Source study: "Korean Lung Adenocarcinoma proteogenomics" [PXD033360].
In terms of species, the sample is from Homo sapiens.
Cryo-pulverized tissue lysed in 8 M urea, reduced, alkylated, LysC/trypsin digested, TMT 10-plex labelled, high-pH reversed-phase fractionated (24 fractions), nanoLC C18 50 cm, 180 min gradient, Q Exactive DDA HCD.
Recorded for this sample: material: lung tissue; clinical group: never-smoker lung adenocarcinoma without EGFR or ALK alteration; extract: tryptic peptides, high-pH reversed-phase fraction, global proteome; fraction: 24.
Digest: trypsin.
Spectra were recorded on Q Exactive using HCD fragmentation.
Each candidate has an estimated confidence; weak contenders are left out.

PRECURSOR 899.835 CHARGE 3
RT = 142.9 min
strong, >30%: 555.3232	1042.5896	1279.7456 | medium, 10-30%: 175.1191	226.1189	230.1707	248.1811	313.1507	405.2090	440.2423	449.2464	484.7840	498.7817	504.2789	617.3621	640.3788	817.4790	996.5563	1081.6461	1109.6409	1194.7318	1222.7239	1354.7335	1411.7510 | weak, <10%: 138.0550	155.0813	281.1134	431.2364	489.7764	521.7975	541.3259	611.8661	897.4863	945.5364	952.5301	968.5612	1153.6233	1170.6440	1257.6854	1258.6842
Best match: (tmt)-STM(ox)PPTTVILGPSQPQSLIVTER (0.70) or (tmt)-STMPP(ox)TTVILGPSQPQSLIVTER (0.10) or (tmt)-STMP(ox)PTTVILGPSQPQSLIVTER (0.10)
Organism: Homo sapiens
Explained peaks under the best match:
175.12: y1
230.17: whole tag
313.15: int(PSQ)
405.21: y3
504.28: y4
521.80: y9^2+
617.36: y5
817.48: y7
897.49: b7-CH4SO
945.54: y8
996.56: b8-CH4SO
1042.59: y9
1109.64: b9-CH4SO
1153.62: y10-NH3
1170.64: y10
1222.72: b10-CH4SO
1257.69: y11
1258.68: y11 isotope
1279.75: b11-CH4SO
1354.73: y12
1411.75: y13